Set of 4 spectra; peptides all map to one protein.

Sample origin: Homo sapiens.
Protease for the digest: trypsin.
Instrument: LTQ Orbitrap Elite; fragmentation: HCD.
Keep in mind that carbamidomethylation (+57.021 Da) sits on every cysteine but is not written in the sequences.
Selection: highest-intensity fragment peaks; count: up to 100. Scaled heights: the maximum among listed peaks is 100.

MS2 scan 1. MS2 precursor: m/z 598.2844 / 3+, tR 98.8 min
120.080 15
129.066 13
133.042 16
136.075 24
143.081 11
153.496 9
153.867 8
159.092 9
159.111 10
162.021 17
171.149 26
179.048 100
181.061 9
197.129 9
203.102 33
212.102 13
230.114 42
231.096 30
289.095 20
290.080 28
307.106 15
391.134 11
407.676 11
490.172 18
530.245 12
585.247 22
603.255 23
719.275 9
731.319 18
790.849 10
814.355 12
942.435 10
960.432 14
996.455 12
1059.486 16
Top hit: TEDSGLQTQVIAAATQC
How sure: confident, 99%
Alternative assignments: none close
Interpreted peaks: 133.04 is imm C(cam), 143.08 is int AA, 179.05 is y1+, 203.10 is a2+, 212.10 is int QT-H2O, 230.11 is int QT, 231.10 is b2+, 289.10 is y2-H2O+, 290.08 is y2-NH3+, 307.11 is y2+, 391.13 is y3-NH3+, 490.17 is b5+, 585.25 is b6-H2O+, 603.26 is b6+, 731.32 is b7+, 814.36 is b8-H2O+, 960.43 is b9+, 1059.49 is b10+

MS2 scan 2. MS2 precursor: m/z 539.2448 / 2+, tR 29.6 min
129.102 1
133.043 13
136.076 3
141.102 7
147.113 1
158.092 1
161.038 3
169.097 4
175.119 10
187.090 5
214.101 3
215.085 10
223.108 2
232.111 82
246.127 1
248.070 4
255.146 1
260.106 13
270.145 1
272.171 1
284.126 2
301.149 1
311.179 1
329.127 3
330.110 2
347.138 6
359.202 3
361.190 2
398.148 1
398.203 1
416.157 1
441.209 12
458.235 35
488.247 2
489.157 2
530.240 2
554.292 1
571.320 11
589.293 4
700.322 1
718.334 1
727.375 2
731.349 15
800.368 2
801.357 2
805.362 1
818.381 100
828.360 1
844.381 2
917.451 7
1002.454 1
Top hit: CVSCLPGQ(deam)R
How sure: confident, 98%
Alternative assignments: none close
Interpreted peaks: 133.04 is a1+, 158.09 is y1-NH3+, 175.12 is y1+, 232.11 is a2+, 248.07 is int SC, 260.11 is b2+, 284.13 is int PGQ(deam), 329.13 is b3-H2O+, 347.14 is b3+, 441.21 is y4-NH3+, 458.24 is y4+, 489.16 is b4-H2O+, 530.24 is precursor-H2O++, 554.29 is y5-NH3+, 571.32 is y5+, 731.35 is y6+, 800.37 is y7-H2O+, 801.36 is y7-NH3+, 818.38 is y7+, 917.45 is y8+

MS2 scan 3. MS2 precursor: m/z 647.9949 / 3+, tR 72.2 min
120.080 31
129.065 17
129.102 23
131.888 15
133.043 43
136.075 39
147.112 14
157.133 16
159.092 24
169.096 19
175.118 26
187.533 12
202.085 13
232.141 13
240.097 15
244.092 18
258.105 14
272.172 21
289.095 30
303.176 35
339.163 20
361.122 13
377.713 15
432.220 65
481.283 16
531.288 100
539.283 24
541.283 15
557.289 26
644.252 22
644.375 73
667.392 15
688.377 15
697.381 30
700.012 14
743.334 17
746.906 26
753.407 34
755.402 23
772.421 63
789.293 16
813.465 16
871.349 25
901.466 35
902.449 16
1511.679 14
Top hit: APTISSPVCQEQLVEAGR
How sure: confident, 99%
Alternative assignments: none close
Interpreted peaks: 129.07 is int AG, 133.04 is imm C(cam), 169.10 is b2+, 175.12 is y1+, 232.14 is y2+, 240.10 is int QE-H2O, 258.11 is int QE, 289.10 is int CQ, 303.18 is y3+, 377.71 is y7-H2O++, 432.22 is y4+, 531.29 is y5+, 539.28 is b6-H2O+, 557.29 is b6+, 644.38 is y6+, 753.41 is b8+, 755.40 is y7-NH3+, 772.42 is y7+, 901.47 is y8+

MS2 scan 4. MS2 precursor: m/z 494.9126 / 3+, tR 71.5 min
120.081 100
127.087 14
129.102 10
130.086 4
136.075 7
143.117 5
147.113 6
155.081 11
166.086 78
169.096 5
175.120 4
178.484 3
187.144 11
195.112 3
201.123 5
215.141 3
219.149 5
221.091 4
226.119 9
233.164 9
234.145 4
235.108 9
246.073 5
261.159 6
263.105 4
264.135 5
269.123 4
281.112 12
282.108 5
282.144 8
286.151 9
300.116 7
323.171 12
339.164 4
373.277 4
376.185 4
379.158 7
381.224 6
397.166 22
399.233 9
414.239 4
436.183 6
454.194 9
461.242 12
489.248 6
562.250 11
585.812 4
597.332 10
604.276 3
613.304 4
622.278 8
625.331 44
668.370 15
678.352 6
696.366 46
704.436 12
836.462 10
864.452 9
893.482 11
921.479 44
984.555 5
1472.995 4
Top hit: ERIPEAPAGPPSDF
How sure: confident, 99%
Alternative assignments: none close
Interpreted peaks: 120.08 is imm F, 127.09 is int GP-CO, 155.08 is int GP, 166.09 is y1+, 169.10 is int AP, 195.11 is int PP, 226.12 is int PAG, 263.11 is y2-H2O+, 264.14 is int PPS-H2O, 269.12 is b2-NH3+, 281.11 is y2+, 282.11 is int PSD-H2O, 282.14 is int PPS, 286.15 is b2+, 300.12 is int PSD, 323.17 is int PAGP, 339.16 is int GPPS, 381.22 is b3-H2O+, 399.23 is b3+, 461.24 is b9++, 562.25 is y5+, 597.33 is a5+, 625.33 is b5+, 668.37 is a6+, 678.35 is b6-H2O+, 696.37 is b6+, 836.46 is a8+, 864.45 is b8+, 893.48 is a9+, 921.48 is b9+

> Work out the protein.
Talin-1 (TLN1, Q9Y490).